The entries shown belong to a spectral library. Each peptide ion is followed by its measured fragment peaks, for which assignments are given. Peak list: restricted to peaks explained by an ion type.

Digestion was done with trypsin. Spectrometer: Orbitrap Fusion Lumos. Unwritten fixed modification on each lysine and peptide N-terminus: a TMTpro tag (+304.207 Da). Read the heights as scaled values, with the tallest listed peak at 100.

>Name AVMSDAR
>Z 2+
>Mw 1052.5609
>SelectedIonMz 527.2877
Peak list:
175.119 <13.4> = y1+
229.129 <7.6> = y2-NH3+
246.156 <100.0> = y2+
305.214 <3.1> = whole tag
334.106 <2.1> = int. MSD
343.173 <1.0> = y3-H2O+
344.156 <1.7> = y3-NH3+
348.256 <3.0> = a1+
361.183 <1.5> = y3+
376.251 <12.8> = b1+
431.187 <2.2> = y4-NH3+
447.325 <1.2> = a2+
448.214 <1.4> = y4+
475.320 <15.8> = b2+
518.282 <1.6> = parent-H2O++
562.228 <1.7> = y5-NH3+
579.255 <1.9> = y5+
606.360 <8.8> = b3+
675.381 <1.3> = b4-H2O+
678.319 <3.1> = y6+
693.391 <4.1> = b4+
790.409 <1.7> = b5-H2O+
808.418 <36.6> = b5+
END
Certainty: 0.99

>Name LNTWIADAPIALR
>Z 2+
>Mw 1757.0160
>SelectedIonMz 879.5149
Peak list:
175.119 <9.8> = y1+
282.180 <3.7> = int. API
305.214 <6.3> = whole tag
342.214 <2.8> = y3-NH3+
353.219 <1.7> = int. APIA
359.240 <1.9> = y3+
390.304 <7.4> = a1+
418.298 <16.8> = b1+
532.341 <9.0> = b2+
552.349 <3.8> = y5-NH3+
569.376 <8.8> = y5+
605.393 <2.3> = a3+
623.384 <3.4> = y6-NH3+
633.388 <11.1> = b3+
640.413 <100.0> = y6+
755.439 <5.7> = y7+
791.474 <5.3> = a4+
801.456 <2.2> = b4-H2O+
819.468 <13.5> = b4+
826.477 <10.7> = y8+
870.511 <3.9> = parent-H2O++
871.000 <6.3> = parent-NH3++
932.552 <8.6> = b5+
939.562 <9.6> = y9+
1003.591 <3.1> = b6+
1118.614 <19.2> = b7+
1125.639 <9.7> = y10+
1189.651 <8.0> = b8+
1226.687 <6.3> = y11+
1323.700 <2.5> = y12-NH3+
1340.729 <16.3> = y12+
1453.811 <4.2> = b11-NH3+
END
Certainty: 0.99

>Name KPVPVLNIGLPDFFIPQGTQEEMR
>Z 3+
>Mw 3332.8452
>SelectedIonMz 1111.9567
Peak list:
175.119 <4.1> = y1+
197.128 <4.0> = int. PV
213.087 <6.6> = int. PD
305.216 <5.5> = whole tag
306.159 <5.1> = y2+
360.155 <19.1> = int. PDF
369.263 <12.7> = b1++
424.255 <4.1> = int. PVLN
435.201 <5.9> = y3+
467.323 <51.2> = b3++
507.223 <18.5> = int. PDFF
538.245 <8.7> = y9++
565.383 <48.9> = b5++
620.308 <5.5> = int. PDFFI
621.926 <44.3> = b6++
678.947 <89.0> = b7++
735.488 <31.2> = b8++
735.990 <36.2> = b8++ isotope
737.517 <41.9> = b1+
763.999 <80.9> = b9++
764.501 <91.9> = b9++ isotope
820.541 <22.9> = b10++
850.371 <8.1> = y7+
905.647 <6.1> = a3+
933.639 <28.7> = b3+
978.433 <3.8> = y8+
1058.462 <10.4> = y9-NH3+
1075.482 <100.0> = y9+
1129.764 <7.3> = b5+
1188.576 <10.8> = y10+
1242.845 <6.8> = b6+
1335.635 <7.9> = y11+
1336.634 <10.4> = y11+ isotope
1356.891 <7.3> = b7+
1482.702 <13.2> = y12+
1483.706 <17.1> = y12+ isotope
1526.994 <6.1> = b9+
1597.724 <3.4> = y13+
1598.729 <4.6> = y13+ isotope
1640.078 <4.4> = b10+
1641.087 <8.0> = b10+ isotope
1694.781 <36.3> = y14+
1695.785 <61.7> = y14+ isotope
1864.885 <6.0> = y16+
END
Certainty: 0.99

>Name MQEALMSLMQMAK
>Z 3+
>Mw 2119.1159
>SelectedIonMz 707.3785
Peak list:
201.068 <5.8> = int. MS-H2O
201.123 <2.3> = int. SL
217.136 <2.2> = int. LM-CO
219.079 <2.5> = int. MS
245.131 <3.0> = int. LM
260.105 <13.9> = int. MQ
261.682 <2.4> = y2++
305.214 <4.7> = whole tag
314.152 <18.8> = int. LMS-H2O
332.163 <4.4> = int. LMS
436.254 <9.9> = b1+
451.319 <48.3> = y1+
522.356 <84.4> = y2+
564.312 <10.8> = b2+
635.384 <1.4> = y3-H2O+
653.396 <48.0> = y3+
665.360 <1.3> = a3+
693.354 <34.7> = b3+
736.397 <2.3> = a4+
763.447 <2.8> = y4-H2O+
764.388 <100.0> = b4+
781.454 <21.8> = y4+
849.477 <4.8> = a5+
859.462 <2.9> = b5-H2O+
877.474 <70.4> = b5+
895.470 <1.1> = y5-NH3+
912.494 <13.3> = y5+
980.522 <1.4> = a6+
1008.514 <14.9> = b6+
1025.581 <1.6> = y6+
1067.549 <1.2> = a7+
1077.535 <36.5> = b7-H2O+
1095.546 <17.0> = b7+
1112.609 <2.3> = y7+
1180.639 <1.1> = a8+
1190.621 <6.4> = b8-H2O+
1208.636 <3.7> = b8+
1339.671 <1.7> = b9+
1340.675 <2.1> = b9+ isotope
END
Certainty: 0.99

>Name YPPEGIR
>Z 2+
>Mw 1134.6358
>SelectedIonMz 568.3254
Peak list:
305.214 <32.0> = whole tag
324.153 <13.1> = int. PPE
328.197 <10.3> = y3-NH3+
345.224 <76.6> = y3+
381.175 <13.3> = int. PPEG
440.282 <34.5> = a1+
468.277 <100.0> = b1+
494.256 <14.5> = int. PPEGI
554.290 <11.9> = y5-NH3+
565.324 <6.8> = b2+
571.315 <11.6> = y5+
651.345 <56.1> = y6-NH3+
668.371 <75.2> = y6+
791.420 <15.3> = b4+
848.439 <22.7> = b5+
END
Certainty: 0.85